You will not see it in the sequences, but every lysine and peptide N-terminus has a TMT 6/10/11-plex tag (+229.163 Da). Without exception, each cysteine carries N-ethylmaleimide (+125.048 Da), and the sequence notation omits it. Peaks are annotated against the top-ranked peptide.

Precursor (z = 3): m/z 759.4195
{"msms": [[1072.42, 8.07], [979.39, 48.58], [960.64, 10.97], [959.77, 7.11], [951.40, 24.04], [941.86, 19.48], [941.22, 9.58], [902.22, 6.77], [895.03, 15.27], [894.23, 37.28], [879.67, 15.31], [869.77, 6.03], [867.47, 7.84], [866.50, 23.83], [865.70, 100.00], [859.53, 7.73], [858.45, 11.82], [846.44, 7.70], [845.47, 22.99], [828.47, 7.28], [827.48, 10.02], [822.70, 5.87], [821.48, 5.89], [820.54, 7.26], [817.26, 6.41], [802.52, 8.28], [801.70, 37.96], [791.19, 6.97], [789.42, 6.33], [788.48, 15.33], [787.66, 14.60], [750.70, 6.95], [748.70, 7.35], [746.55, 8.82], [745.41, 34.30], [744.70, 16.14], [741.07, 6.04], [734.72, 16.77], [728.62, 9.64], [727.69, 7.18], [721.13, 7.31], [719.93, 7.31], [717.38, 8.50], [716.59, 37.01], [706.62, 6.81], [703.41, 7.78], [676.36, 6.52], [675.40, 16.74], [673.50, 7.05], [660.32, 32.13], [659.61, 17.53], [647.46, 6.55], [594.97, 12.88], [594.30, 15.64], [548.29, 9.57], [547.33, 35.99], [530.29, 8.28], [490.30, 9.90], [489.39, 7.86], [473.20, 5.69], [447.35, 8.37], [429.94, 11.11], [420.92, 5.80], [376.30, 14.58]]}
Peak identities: 376.30 y1 +K, 490.30 y2 +N, 547.33 y3 +G, 675.40 y4 +Q, 788.48 y5 +L, 845.47 y6 +G, 594.30 b9²⁺, 660.32 b10²⁺ +M, 716.59 b11²⁺ +L, 801.70 b13²⁺ +GL, 865.70 b14²⁺ +Q, 894.23 b15²⁺ +G, 951.40 b16²⁺ +N, 530.29 y3-NH3, 827.48 y6-H2O, 548.29 y3 iso1, 676.36 y4 iso1, 789.42 y5 iso1, 846.44 y6 iso1
Possible peptides:
1) HGMEATFLAMLGLQGNK - 99%
PTMs: only the fixed ones
Precursor error: +6.3 ppm
Cleavages seen: 8 of 16
From protein: Cis-aconitate decarboxylase (Acod1, P54987)
Location: 217-233
Observed mass: 2275.237 Da

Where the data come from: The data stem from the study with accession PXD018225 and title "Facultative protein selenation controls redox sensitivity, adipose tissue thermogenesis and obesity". The analysed material came from Mus musculus. enzyme=trypsin. Recorded with CID fragmentation (instrument: LTQ Orbitrap Velos). Fragment masses are of low resolution, good to about 0.5 m/z.